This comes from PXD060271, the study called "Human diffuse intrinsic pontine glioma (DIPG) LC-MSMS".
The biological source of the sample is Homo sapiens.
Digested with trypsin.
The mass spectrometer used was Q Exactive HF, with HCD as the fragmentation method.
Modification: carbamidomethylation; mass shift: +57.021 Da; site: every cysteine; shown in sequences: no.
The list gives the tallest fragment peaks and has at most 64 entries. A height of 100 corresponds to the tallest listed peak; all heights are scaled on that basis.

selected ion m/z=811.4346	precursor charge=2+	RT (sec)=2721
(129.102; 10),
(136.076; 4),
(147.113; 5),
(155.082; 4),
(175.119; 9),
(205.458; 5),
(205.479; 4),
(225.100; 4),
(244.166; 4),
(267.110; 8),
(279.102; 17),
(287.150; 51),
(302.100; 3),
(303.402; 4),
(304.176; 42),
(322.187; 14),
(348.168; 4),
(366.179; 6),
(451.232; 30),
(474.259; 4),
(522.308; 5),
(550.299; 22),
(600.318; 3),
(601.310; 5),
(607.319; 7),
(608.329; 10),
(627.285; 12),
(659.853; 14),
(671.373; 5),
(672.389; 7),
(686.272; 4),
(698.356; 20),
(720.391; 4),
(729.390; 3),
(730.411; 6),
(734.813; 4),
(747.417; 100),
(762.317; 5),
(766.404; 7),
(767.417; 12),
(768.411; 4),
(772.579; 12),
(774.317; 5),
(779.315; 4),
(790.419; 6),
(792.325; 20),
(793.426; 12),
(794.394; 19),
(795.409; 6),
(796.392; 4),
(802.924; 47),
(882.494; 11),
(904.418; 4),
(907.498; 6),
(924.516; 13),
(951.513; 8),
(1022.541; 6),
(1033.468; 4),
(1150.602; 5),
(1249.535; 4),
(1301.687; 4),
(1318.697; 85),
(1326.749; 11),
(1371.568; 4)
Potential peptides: none found